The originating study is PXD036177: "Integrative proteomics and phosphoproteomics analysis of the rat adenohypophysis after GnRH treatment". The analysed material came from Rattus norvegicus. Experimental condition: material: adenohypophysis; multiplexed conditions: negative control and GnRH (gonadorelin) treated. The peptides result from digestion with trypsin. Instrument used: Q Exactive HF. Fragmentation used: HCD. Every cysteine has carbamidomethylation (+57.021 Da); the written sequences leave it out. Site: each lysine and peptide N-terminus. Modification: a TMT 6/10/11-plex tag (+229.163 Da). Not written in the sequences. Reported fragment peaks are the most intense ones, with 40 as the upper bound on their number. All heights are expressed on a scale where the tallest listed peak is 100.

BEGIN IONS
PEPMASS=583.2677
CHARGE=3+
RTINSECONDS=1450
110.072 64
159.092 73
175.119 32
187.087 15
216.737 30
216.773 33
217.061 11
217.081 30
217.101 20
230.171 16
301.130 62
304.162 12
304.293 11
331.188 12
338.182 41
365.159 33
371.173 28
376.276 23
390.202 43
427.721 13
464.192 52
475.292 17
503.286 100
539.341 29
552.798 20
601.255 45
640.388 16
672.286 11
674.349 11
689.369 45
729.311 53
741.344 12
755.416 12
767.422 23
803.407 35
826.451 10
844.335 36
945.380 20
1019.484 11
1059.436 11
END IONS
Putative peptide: CLWNTDGAHCER
ID confidence: 0.99
Not ruled out: none
PTMs: only the fixed ones | Calculated mass: 1746.7769 Da | Error: +2.5 ppm | Cleavages seen: 11 of 11 | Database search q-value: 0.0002 | Protein: Basement membrane-specific heparan sulfate proteoglycan core protein (Lama1, D4A409) | Observed mass: 1746.781 Da | Order not shown by the fragments: none
Ion assignments: b2 503.286, immonium W 159.092, immonium H 110.072, y4^2 301.130, y6 729.311, y3 464.192, b3 689.369, y4 601.255, b1 390.202, y7 844.335, b4 803.407, y6^2 365.159, y1 175.119, TD internal 217.081, y8 945.380, a2 475.292, tag ion 230.171, y2 304.162, b6 1019.484, y5 672.286, y9 1059.436